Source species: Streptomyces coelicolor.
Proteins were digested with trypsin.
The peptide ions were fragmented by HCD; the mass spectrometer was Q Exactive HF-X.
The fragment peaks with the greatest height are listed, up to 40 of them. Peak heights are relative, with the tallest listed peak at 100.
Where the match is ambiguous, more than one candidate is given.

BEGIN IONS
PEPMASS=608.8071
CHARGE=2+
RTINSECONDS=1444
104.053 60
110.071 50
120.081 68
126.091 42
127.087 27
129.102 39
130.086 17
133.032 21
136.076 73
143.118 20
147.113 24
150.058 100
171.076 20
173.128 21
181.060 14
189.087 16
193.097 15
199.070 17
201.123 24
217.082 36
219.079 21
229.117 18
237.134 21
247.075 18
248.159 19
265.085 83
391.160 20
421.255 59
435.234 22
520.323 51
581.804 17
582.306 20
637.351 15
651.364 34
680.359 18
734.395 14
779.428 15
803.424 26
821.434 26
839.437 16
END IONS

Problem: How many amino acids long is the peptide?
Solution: 10 amino acid residues.

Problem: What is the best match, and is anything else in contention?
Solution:
#1 IK(ac)HVMTSLDM - high, 99%

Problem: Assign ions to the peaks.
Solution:
  104.053 Imm-M
  110.071 Imm-H
  126.091 Imm-K(ac)-NH3
  143.118 Imm-K(ac)
  150.058 y(1)
  171.076 TS-H2O internal
  173.128 SL-CO internal
  189.087 TS internal
  201.123 SL internal
  229.117 LD internal
  237.134 HV internal
  247.075 y(2)-H2O
  265.085 y(2)
  421.255 b(3)
  520.323 b(4)
  651.364 b(5)
  734.395 b(6)-H2O
  821.434 b(7)-H2O
  839.437 b(7)

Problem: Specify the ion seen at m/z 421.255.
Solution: m/z 421.255 is assigned as b(3), that is, the first 3 residues (IKH), charge 1+.